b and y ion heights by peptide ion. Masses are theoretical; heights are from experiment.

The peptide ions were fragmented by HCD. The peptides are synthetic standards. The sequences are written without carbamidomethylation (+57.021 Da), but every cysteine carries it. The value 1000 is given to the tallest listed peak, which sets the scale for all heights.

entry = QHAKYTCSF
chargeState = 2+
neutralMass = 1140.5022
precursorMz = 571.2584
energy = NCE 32
#mz,rel. int.,label
166.086,932,y1
253.118,1000,y2
266.125,228,b2
337.162,208,b3
413.149,476,y3
488.719,248,b8^2
507.229,330,y8^2
514.197,127,y4
628.320,88,b5
677.260,114,y5
729.368,95,b6
805.355,301,y6
876.392,943,y7
1013.451,101,y8

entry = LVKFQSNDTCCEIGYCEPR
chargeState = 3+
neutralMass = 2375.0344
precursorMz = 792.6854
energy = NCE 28
#mz,rel. int.,label
175.119,13,y1
213.160,68,b2
272.172,220,y2
362.658,24,y5^2
401.214,19,y3
447.711,62,y7^2
488.323,18,b4
517.269,22,b9^2
561.245,218,y4
592.247,35,y9^2
616.382,76,b5
724.308,183,y5
741.821,28,b12^2
781.330,1000,y6
894.414,293,y7
1023.456,135,y8
1033.531,34,b9
1082.448,68,y17^2
1183.487,116,y9
1482.635,27,b12

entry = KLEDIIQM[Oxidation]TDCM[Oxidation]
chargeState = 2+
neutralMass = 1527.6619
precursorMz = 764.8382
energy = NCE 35
#mz,rel. int.,label
166.053,1000,y1
242.186,109,b2
326.084,772,y2
371.229,228,b3
441.111,98,y3
486.256,284,b4
542.159,39,y4
599.340,320,b5
689.194,32,y5
712.424,153,b6

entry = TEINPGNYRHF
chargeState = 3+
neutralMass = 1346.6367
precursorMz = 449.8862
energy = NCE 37
#mz,rel. int.,label
166.086,957,y1
231.098,580,b2
303.145,260,y2
368.680,30,y5^2
397.191,106,y6^2
445.717,692,y7^2
458.225,46,b4
459.246,158,y3
622.310,199,y4
726.342,60,b7
736.353,395,y5
793.374,853,y6
890.427,1000,y7
1004.470,101,y8

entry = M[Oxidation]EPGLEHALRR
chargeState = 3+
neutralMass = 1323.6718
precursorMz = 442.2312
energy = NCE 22
#mz,rel. int.,label
175.119,9,y1
258.174,1,y4^2
277.085,105,b2
326.704,16,y5^2
374.138,1,b3
391.225,7,y6^2
405.676,1,b7^2
444.304,2,y3
447.767,6,y7^2
476.278,38,y8^2
515.341,3,y4
524.804,1000,y9^2
575.787,3,b10^2
589.325,35,y10^2
652.400,3,y5
673.286,1,b6

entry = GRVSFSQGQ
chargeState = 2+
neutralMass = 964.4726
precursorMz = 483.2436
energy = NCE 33
#mz,rel. int.,label
147.076,1000,y1
204.098,957,y2
214.130,403,b2
313.198,136,b3
317.669,94,b6^2
400.230,267,b4
547.299,703,b5
634.331,554,b6
762.389,640,b7
819.411,604,b8

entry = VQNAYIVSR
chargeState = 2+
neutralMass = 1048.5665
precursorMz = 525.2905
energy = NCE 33
#mz,rel. int.,label
175.119,44,y1
228.134,242,b2
262.151,60,y2
319.187,4,y5^2
342.177,64,b3
361.219,122,y3
413.214,27,b4
474.303,183,y4
475.756,9,y8^2
576.278,6,b5
637.367,263,y5
708.404,200,y6
822.447,1000,y7
950.505,53,y8

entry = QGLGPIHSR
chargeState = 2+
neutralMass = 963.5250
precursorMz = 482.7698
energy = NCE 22
#mz,rel. int.,label
175.119,87,y1
186.087,248,b2
262.151,284,y2
299.171,544,b3
305.177,163,y5^2
333.688,324,y6^2
356.193,157,b4
390.230,336,y7^2
399.210,456,y3
418.741,229,y8^2
453.246,17,b5
512.294,40,y4
566.330,39,b6
609.347,517,y5
666.368,1000,y6
703.389,80,b7
779.452,217,y7
790.421,16,b8
836.474,96,y8

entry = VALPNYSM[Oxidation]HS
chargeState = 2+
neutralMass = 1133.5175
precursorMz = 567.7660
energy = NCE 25
#mz,rel. int.,label
171.113,319,b2
243.109,8,y2
284.197,189,b3
377.645,3,y6^2
381.250,5,b4
390.144,7,y3
426.171,835,y7^2
477.176,46,y4
482.713,427,y8^2
495.293,4,b5
515.245,3,b9^2
518.232,5,y9^2
640.240,33,y5
658.356,7,b6
754.282,52,y6
851.335,1000,y7
964.419,94,y8
1035.456,42,y9

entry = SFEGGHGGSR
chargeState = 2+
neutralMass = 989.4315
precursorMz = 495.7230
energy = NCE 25
#mz,rel. int.,label
175.119,42,y1
235.108,582,b2
257.130,68,y5^2
262.151,15,y2
314.152,284,y7^2
319.172,57,y3
364.150,119,b3
376.194,293,y4
378.673,792,y8^2
421.172,18,b4
452.207,382,y9^2
513.253,190,y5
570.274,223,y6
615.252,135,b6
627.296,876,y7
672.274,46,b7
756.338,1000,y8

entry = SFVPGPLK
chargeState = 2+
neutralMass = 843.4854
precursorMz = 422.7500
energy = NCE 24
#mz,rel. int.,label
147.113,13,y1
235.108,614,b2
256.166,38,y5^2
305.700,34,y6^2
334.176,91,b3
357.250,39,y3
414.271,48,y4
511.324,1000,y5
610.392,360,y6
757.461,9,y7

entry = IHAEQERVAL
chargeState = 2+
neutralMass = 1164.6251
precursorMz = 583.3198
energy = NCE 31
#mz,rel. int.,label
132.102,11,y1
203.139,11,y2
251.150,450,b2
322.187,106,b3
432.720,39,b7^2
451.230,25,b4
458.309,25,y4
482.254,28,b8^2
517.773,115,b9^2
526.778,746,y9^2
587.351,21,y5
715.410,92,y6
844.452,213,y7
915.489,1000,y8
1052.548,35,y9

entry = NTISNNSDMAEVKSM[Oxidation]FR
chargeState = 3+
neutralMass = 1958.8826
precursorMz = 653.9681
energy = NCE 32
#mz,rel. int.,label
175.119,89,y1
216.098,456,b2
322.187,30,y2
329.182,79,b3
392.213,29,y6^2
492.253,118,y8^2
556.255,231,y4
615.286,40,y10^2
658.802,114,y11^2
684.350,223,y5
715.824,162,y12^2
772.845,270,y13^2
783.418,143,y6
816.361,1000,y14^2
872.903,356,y15^2
912.461,136,y7
983.498,157,y8
1114.538,107,y9
1229.565,29,y10
1316.597,24,y11